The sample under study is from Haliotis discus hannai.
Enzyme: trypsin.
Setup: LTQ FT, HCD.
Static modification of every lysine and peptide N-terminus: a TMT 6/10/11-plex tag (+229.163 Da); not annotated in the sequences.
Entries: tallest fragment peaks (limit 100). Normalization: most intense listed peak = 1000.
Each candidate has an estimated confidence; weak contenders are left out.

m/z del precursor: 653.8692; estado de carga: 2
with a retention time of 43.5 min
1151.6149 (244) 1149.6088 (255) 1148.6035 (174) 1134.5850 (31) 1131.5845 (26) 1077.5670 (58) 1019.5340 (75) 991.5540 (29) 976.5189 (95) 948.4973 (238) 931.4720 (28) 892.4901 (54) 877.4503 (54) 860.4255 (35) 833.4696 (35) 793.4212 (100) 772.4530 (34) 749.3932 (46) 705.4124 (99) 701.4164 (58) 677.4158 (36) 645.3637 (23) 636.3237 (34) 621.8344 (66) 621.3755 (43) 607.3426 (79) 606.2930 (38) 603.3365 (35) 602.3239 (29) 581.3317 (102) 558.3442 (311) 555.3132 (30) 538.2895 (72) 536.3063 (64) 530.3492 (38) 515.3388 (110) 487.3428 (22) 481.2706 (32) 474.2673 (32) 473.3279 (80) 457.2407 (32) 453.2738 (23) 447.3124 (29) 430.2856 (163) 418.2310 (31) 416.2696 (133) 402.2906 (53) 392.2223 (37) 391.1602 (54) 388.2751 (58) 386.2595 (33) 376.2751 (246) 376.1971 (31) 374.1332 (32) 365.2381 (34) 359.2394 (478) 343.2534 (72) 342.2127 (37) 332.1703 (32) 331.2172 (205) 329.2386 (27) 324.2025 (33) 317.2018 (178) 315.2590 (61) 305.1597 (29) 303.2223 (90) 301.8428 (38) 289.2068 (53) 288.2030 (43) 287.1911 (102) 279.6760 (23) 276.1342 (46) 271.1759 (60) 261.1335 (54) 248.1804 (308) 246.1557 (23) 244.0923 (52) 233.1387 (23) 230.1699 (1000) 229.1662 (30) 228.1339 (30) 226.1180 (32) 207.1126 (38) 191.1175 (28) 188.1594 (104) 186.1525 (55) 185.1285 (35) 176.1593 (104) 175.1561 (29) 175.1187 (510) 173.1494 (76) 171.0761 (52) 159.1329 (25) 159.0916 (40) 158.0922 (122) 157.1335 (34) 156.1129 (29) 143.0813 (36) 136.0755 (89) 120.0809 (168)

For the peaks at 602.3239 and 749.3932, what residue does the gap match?
The gap is 147.0693, which matches phenylalanine (F), residue mass 147.0684.

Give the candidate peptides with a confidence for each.
TVQFQDALR
P(correct): 99%
Runners-up: -

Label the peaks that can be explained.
{"imm(F)": 120.0809, "y1-NH3": 158.0922, "y1": 175.1187, "intact tag": 230.1699, "y2-NH3": 271.1759, "y2": 288.2030, "a1": 303.2223, "b1": 331.2172, "y3-NH3": 342.2127, "y3": 359.2394, "FQD internal": 391.1602, "a2": 402.2906, "b2": 430.2856, "y4-NH3": 457.2407, "y4": 474.2673, "a3": 530.3492, "b3": 558.3442, "y5": 602.3239, "a4": 677.4158, "b4": 705.4124, "y6": 749.3932, "b5": 833.4696, "y7-NH3": 860.4255, "y7": 877.4503, "b6-NH3": 931.4720, "b6": 948.4973, "y8": 976.5189, "b7": 1019.5340}

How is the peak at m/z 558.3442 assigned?
For m/z 558.3442, the assignment is b3: the first 3 residues (TVQ), charge 1+.

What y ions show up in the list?
y1, y2, y3, y4, y5, y6, y7 and y8.